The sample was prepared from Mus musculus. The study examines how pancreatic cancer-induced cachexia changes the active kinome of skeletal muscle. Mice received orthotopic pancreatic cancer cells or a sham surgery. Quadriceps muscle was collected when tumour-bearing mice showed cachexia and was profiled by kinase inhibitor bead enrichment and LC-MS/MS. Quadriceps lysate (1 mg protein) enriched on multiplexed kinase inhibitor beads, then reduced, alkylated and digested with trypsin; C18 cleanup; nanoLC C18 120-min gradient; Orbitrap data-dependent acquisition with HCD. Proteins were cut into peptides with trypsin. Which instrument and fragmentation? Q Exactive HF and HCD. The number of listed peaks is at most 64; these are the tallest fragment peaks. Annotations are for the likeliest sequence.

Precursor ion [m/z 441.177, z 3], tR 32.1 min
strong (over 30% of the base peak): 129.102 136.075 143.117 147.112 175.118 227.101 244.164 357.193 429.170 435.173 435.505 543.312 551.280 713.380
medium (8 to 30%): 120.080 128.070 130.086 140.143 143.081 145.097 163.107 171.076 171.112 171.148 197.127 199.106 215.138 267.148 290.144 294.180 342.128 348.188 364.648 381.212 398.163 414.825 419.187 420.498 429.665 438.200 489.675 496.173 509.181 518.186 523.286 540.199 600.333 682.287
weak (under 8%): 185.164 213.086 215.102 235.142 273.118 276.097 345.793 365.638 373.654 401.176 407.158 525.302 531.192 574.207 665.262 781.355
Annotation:
175.118,y1+ +R
290.144,y2+ +D
419.187,y3+ +E
489.675,y7++
540.199,y8++ +T
398.163,y9+++ +L
273.118,y2-NH3+
401.176,y3-H2O+
531.192,y8-H2O++
215.138,a2+
435.173,parent-H2O+++
435.505,parent-NH3+++
136.075,immonium Y
Peptide matches:
1) ELTYQTEEDR + a calcium ion in place of two protons (+37.947 Da) (site open), 65%